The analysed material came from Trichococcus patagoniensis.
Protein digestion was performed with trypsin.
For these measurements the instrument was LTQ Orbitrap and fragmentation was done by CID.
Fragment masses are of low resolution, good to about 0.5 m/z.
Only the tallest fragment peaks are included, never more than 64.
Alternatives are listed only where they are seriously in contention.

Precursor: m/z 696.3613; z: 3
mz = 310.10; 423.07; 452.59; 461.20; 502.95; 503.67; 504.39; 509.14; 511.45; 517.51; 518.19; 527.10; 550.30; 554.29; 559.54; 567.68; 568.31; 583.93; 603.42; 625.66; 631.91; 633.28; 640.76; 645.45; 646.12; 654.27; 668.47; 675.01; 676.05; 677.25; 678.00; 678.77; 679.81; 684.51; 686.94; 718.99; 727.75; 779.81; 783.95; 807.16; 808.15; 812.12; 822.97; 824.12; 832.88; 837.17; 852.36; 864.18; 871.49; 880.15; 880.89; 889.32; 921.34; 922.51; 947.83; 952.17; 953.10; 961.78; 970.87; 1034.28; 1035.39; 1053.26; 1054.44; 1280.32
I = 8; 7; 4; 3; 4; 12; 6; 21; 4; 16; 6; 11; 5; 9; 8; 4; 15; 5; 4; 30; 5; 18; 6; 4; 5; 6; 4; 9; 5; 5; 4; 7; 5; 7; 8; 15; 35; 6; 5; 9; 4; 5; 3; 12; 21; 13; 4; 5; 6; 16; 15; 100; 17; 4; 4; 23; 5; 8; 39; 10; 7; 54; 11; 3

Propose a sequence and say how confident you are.
TNHNGGILGGITDGM(ox)PIIYK (almost certain)

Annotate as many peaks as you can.
y2: 310.10
y3: 423.07
y5: 633.28
y7: 837.17
y8: 952.17
y9: 1053.26
y9 2+: 527.10
y12: 1280.32
y12 2+: 640.76
b8: 807.16
b9: 864.18
b10: 921.34
b10 2+: 461.20
b11: 1034.28
b11 2+: 517.51
b12 2+: 568.31
b13 2+: 625.66
b14 2+: 654.27
b15 2+: 727.75
b17 2+: 832.88
b18 2+: 889.32
b19 2+: 970.87
b18-H2O 2+: 880.15
b19-H2O 2+: 961.78
b11-NH3 2+ or b11-H2O 2+: 509.14
b15-H2O 2+ or b15-NH3 2+: 718.99
b17-H2O 2+ or b17-NH3 2+: 824.12
b8 isotope: 808.15
b10 isotope: 922.51
y8 isotope: 953.10
y9 isotope: 1054.44